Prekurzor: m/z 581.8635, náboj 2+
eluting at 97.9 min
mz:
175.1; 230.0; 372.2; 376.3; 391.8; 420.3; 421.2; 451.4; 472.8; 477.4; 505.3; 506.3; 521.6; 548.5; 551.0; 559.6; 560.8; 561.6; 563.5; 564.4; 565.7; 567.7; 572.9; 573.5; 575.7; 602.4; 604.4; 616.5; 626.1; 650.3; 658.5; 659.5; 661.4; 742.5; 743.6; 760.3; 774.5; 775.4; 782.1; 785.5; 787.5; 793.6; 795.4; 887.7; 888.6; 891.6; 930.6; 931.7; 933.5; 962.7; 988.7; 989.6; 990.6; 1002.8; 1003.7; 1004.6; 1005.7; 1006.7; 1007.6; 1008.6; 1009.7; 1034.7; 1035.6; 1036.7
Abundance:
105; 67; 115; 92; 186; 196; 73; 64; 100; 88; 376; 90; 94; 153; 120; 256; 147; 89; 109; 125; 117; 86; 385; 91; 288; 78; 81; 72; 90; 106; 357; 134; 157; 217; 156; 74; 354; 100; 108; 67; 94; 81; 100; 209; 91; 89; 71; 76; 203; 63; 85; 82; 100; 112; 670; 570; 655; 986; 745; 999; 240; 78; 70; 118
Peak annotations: y1 at 175.1, b1 at 376.3, a2 at 477.4, b2 at 505.3, b2 iso1 at 506.3, prec-H2O++ at 572.9, b3 at 604.4, y6 at 658.5, y6 iso1 at 659.5, b4 at 661.4, b5 at 774.5, b5 iso1 at 775.4, y7 at 787.5, b6 at 887.7, b6 iso1 at 888.6, b7 at 988.7
Sequence: (tmtpro)-AEVGILTR
Confidence in the match: 98%
Modified residues: a TMTpro tag on the N-terminus
Molecular formula: C45[13C]7H92N12[15N]2O15
Monoisotopic mass: 1161.7042 Da
Precursor mass error: +7.1 ppm
Backbone bonds with an ion: 7 of 7
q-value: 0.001
Order taken from the database: none

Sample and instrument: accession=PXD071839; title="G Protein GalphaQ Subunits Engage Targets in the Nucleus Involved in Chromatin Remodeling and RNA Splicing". The sample was taken from Homo sapiens. Recorded for this sample: strain: HEK293A; material: cells; extract: streptavidin pulldown of biotinylated proteins; multiplexed conditions: Galphaq(Q209L)-TurboID, Galphaq(wild type)-TurboID, TurboID-CaaX control. Peptides were generated by digestion with trypsin. These are CID spectra acquired on Orbitrap Fusion. Fragment masses are of low resolution, good to about 0.5 m/z.